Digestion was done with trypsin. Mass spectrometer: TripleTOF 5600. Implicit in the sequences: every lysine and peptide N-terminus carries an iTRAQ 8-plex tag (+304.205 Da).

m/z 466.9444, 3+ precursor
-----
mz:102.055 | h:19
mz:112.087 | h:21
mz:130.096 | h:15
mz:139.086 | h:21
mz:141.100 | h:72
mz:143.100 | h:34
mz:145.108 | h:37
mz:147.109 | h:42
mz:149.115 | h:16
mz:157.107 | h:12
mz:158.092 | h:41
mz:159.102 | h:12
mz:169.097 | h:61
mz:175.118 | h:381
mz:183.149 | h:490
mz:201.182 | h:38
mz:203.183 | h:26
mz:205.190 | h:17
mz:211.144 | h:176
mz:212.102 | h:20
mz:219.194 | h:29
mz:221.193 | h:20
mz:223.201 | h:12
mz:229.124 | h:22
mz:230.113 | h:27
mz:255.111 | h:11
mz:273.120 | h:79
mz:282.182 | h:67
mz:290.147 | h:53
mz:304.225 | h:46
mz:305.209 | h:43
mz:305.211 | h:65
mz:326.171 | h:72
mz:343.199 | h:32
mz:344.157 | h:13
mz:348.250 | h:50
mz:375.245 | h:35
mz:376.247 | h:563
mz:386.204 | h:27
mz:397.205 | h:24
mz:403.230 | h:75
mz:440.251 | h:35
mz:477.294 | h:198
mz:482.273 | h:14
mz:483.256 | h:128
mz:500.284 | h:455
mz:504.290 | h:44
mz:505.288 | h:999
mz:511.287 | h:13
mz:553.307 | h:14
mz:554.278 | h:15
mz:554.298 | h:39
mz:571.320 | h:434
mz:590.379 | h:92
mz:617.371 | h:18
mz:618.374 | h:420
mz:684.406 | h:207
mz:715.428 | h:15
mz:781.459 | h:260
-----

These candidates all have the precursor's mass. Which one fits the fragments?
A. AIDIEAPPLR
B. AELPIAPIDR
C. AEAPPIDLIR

B, that is, AELPIAPIDR.

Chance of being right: 99%
What each peak is: y(1) = 175.12; y(2) = 290.15; y(3) = 403.23; y(4) = 500.28; y(5) = 571.32; y(6) = 684.41; y(7) = 781.46; b(1) = 376.25; b(2) = 505.29; b(3) = 618.37; b(4) = 715.43; y(1)-H2O = 157.11; y(1)-NH3 = 158.09; y(2)-NH3 = 273.12; y(3)-NH3 = 386.20; y(4)-H2O = 482.27; y(4)-NH3 = 483.26; y(5)-H2O = 553.31; y(5)-NH3 = 554.30; a(1) = 348.25; a(2) = 477.29; a(3) = 590.38; int(AP) = 169.10; int(LP-CO) = 183.15; int(LP) = 211.14; int(PIA) = 282.18; int(PID) = 326.17; E immonium = 102.06; R-NH3 immonium = 112.09; intact tag = 305.21